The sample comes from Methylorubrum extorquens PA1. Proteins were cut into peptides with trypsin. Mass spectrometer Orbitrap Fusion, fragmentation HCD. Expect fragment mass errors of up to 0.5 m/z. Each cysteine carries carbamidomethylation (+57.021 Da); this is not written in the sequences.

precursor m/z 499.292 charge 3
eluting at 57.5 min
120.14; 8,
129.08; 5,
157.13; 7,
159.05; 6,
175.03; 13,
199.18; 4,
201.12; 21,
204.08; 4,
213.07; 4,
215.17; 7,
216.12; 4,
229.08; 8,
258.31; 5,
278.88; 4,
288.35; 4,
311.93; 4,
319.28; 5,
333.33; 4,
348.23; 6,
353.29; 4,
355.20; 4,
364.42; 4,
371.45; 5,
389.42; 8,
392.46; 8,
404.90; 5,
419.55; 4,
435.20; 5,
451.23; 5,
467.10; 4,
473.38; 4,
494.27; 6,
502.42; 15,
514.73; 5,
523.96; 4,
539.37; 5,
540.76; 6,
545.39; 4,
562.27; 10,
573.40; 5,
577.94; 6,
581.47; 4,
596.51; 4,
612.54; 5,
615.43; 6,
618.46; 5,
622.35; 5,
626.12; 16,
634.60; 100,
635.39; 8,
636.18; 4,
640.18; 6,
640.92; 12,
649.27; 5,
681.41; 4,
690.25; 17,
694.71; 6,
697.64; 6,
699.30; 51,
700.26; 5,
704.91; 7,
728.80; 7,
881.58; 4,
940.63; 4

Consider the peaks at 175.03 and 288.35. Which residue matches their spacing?
gap=113.32; residue=leucine or isoleucine (L/I); residue mass=113.08

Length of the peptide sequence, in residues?
It has 13 residues.

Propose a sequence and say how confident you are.
VENGRPDLIITLR (secure)

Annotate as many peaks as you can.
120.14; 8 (unknown),
129.08; 5 (unknown),
157.13; 7 (unknown),
159.05; 6 (unknown),
175.03; 13 (y1),
199.18; 4 (unknown),
201.12; 21 (a2),
204.08; 4 (unknown),
213.07; 4 (unknown),
215.17; 7 (unknown),
216.12; 4 (unknown),
229.08; 8 (b2),
258.31; 5 (unknown),
278.88; 4 (unknown),
288.35; 4 (y2),
311.93; 4 (unknown),
319.28; 5 (unknown),
333.33; 4 (unknown),
348.23; 6 (unknown),
353.29; 4 (unknown),
355.20; 4 (unknown),
364.42; 4 (unknown),
371.45; 5 (unknown),
389.42; 8 (y3),
392.46; 8 (unknown),
404.90; 5 (unknown),
419.55; 4 (unknown),
435.20; 5 (unknown),
451.23; 5 (unknown),
467.10; 4 (unknown),
473.38; 4 (unknown),
494.27; 6 (unknown),
502.42; 15 (y4),
514.73; 5 (unknown),
523.96; 4 (unknown),
539.37; 5 (unknown),
540.76; 6 (unknown),
545.39; 4 (unknown),
562.27; 10 (unknown),
573.40; 5 (unknown),
577.94; 6 (unknown),
581.47; 4 (unknown),
596.51; 4 (unknown),
612.54; 5 (unknown),
615.43; 6 (y5),
618.46; 5 (unknown),
622.35; 5 (unknown),
626.12; 16 (unknown),
634.60; 100 (y11^2),
635.39; 8 (unknown),
636.18; 4 (unknown),
640.18; 6 (unknown),
640.92; 12 (unknown),
649.27; 5 (unknown),
681.41; 4 (unknown),
690.25; 17 (y12-H2O^2 or y12-NH3^2),
694.71; 6 (unknown),
697.64; 6 (unknown),
699.30; 51 (y12^2),
700.26; 5 (unknown),
704.91; 7 (unknown),
728.80; 7 (unknown),
881.58; 4 (b8),
940.63; 4 (y8)

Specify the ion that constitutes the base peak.
It is y11^2 at m/z 634.60: the last 11 residues (NGRPDLIITLR), charge 2+.

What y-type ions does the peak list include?
y1, y2, y3, y4, y5, y8, y11 and y12.